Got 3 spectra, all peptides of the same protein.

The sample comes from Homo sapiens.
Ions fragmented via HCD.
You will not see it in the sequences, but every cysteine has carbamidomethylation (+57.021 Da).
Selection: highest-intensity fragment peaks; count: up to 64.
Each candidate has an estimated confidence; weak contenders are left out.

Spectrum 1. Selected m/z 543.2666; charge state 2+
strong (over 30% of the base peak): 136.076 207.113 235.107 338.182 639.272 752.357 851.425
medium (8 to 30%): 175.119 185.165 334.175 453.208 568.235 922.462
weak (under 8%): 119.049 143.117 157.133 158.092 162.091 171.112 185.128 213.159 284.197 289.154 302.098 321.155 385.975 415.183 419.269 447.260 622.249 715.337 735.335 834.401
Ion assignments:
136.076 immonium Y
143.117 int. AV-CO
157.133 int. LA-CO
158.092 y1-NH3
171.112 int. AV
175.119 y1
185.128 int. LA
185.165 int. VL-CO
207.113 a2
213.159 int. VL
235.107 b2
284.197 int. AVL
302.098 int. ADD
321.155 y2-NH3
334.175 b3
338.182 y2
415.183 int. LADD
447.260 b4
453.208 y3
568.235 y4
622.249 y5-NH3
639.272 y5
735.335 y6-NH3
752.357 y6
834.401 y7-NH3
851.425 y7
922.462 y8
Candidate sequences:
1) YAVLADDYR, secure, 99%

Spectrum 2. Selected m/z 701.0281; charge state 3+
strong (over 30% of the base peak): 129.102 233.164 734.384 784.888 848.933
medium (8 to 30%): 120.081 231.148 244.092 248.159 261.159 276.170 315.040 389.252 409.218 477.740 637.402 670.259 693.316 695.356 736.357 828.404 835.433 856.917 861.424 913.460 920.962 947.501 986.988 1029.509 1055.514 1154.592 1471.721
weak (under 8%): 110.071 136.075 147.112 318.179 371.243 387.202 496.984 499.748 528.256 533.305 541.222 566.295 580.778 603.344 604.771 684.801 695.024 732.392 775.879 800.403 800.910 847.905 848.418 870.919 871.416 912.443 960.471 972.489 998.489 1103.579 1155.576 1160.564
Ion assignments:
110.071 immonium H
120.081 immonium F
129.102 y1-H2O
136.075 immonium Y
147.112 y1
233.164 int. FI-CO
244.092 int. EGG
248.159 y2
261.159 int. FI
276.170 b2
318.179 int. FIG
371.243 b3-H2O
389.252 b3
499.748 y9²⁺
528.256 y10²⁺
533.305 b5
603.344 y6
695.024 parent-H2O³⁺
695.356 parent-NH3³⁺
732.392 y7
736.357 y14²⁺
775.879 y15-H2O²⁺
784.888 y15²⁺
828.404 y16²⁺
847.905 y17-H2O²⁺
848.418 y17-NH3²⁺
856.917 y17²⁺
861.424 y8
870.919 b17²⁺
871.416 b17²⁺+i
913.460 y18²⁺
947.501 b9
986.988 y19²⁺
998.489 y9
1055.514 y10
1103.579 b11
1154.592 y11
1471.721 y14
Candidate sequences:
1) KFIGSPPGYVGHEEGGQLTK, secure, 99%

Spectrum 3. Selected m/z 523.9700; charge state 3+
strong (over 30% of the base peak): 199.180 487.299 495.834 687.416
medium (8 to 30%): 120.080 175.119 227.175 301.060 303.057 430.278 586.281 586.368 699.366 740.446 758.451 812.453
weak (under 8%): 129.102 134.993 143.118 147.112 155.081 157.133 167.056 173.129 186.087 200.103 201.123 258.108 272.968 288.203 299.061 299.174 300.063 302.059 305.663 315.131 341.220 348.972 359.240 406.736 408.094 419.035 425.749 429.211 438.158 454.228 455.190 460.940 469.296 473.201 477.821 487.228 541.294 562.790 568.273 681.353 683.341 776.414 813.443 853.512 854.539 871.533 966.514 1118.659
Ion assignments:
173.129 int. TV-CO
175.119 y1
186.087 int. GQ
199.180 a2
200.103 int. GAA
201.123 int. TV
227.175 b2
258.108 int. QE
288.203 y2
315.131 int. GQE
359.240 y3
430.278 y4
487.299 y5
541.294 b5
586.368 y6
681.353 b7-H2O
687.416 y7
699.366 b7
740.446 y8-H2O
758.451 y8
812.453 b8
871.533 y9
966.514 b10-H2O
Candidate sequences:
1) IIGQESAIATVGAAIR, secure, 99%

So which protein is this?
Mitochondrial disaggregase (CLPB, Q9H078).

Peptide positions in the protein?
YAVLADDYR (272-280), IIGQESAIATVGAAIR (347-362), KFIGSPPGYVGHEEGGQLTK (422-441).

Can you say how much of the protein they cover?
45 of 707 residues; coverage 6%.